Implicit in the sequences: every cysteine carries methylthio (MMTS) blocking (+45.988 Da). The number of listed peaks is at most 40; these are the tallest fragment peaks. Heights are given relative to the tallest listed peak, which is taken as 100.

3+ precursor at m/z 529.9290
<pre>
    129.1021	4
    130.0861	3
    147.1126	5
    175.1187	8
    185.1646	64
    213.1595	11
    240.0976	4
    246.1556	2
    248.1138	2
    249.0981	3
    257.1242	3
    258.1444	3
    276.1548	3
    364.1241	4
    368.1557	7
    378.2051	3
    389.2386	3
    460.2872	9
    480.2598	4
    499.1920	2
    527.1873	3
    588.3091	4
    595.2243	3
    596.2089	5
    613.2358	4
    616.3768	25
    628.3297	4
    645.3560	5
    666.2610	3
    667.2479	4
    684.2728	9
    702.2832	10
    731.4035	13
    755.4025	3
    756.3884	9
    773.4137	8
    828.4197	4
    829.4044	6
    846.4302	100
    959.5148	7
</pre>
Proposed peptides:
* QHDYSAIQQQLEK (near certain, 99%)
PTMs: none; Formula: C68H106N20O24; Precursor error: -2.3 ppm; Bond coverage: 6 of 12; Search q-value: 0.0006; Observed mass: 1586.765 Da; Termini: one end was not made by the enzyme; Order not shown by the fragments: Q1-A6
Ion assignments:
- 702.2832: b6
- 756.3884: y6-NH3
- 684.2728: b6-H2O
- 773.4137: y6
- 147.1126: y1
- 645.3560: y5
- 628.3297: y5-NH3
- 364.1241: b3-NH3
- 613.2358: b5-H2O
- 129.1021: y1-H2O
- 249.0981: b2-NH3
- 258.1444: y2-H2O
- 130.0861: y1-NH3
- 389.2386: y3
- 276.1548: y2
- 527.1873: b4-NH3
- 755.4025: y6-H2O
- 378.2051: y6-H2O^2
- 248.1138: b2-H2O

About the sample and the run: The sample derives from Marchantia polymorpha. The sample was digested using trypsin. The spectra come from Orbitrap Exploris 480, and fragmentation was by HCD.